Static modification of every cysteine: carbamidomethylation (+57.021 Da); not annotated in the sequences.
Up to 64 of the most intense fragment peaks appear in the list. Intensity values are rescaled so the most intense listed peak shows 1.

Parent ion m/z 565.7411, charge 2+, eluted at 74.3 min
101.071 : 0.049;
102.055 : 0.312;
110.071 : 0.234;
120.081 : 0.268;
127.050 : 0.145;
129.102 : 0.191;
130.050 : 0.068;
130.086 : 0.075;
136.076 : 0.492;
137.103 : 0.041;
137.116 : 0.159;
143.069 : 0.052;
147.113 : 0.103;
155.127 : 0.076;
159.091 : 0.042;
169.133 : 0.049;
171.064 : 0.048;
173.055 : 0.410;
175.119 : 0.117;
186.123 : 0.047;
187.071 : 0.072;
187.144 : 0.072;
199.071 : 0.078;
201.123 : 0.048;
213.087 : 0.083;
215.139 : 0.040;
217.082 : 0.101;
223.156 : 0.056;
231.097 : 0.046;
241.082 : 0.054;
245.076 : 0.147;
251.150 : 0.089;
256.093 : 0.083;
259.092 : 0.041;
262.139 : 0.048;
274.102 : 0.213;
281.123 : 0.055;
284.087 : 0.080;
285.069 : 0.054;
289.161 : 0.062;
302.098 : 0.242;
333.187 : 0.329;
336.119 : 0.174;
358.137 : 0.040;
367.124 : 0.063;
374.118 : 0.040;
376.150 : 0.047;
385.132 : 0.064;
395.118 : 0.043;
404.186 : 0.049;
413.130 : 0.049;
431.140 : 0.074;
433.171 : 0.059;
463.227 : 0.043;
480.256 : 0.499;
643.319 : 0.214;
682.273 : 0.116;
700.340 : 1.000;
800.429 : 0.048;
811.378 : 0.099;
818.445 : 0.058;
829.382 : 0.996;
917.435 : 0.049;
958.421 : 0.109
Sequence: GN[Deamidated]EEGYFGTR
Est. probability: 99%
Molecular formula: C48H67N13O19
Monoisotopic mass: 1129.4676 Da
Mass error: +0.0 ppm
Bond coverage: 7 of 9
Protein match: Fibulin-2 (FBLN2, P98095)
Organism: Homo sapiens
Residues whose order the peaks leave open: G1-N2, G8-T9
Marked peaks: y(6) (700.340), y(7) (829.382), y(4) (480.256), immonium Y (136.076), b(2) (173.055), y(3) (333.187), immonium E (102.055), immonium F (120.081), b(3) (302.098), y(5) (643.319), a(3) (274.102), N[Deamidated]E internal (245.076), y(1) (175.119), y(8) (958.421), N[Deamidated]E-CO internal (217.082), y(7)-H2O (811.378), b(3)-H2O (284.087), b(4) (431.140), EG internal (187.071), EE-H2O internal (241.082), b(3)-NH3 (285.069), b(4)-H2O (413.130), EE-CO internal (231.097), y(4)-NH3 (463.227), EE internal (259.092), N[Deamidated]EE internal (374.118)

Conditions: Derived from Homo sapiens. Proteolysis was carried out with trypsin. Spectra were acquired by HCD fragmentation.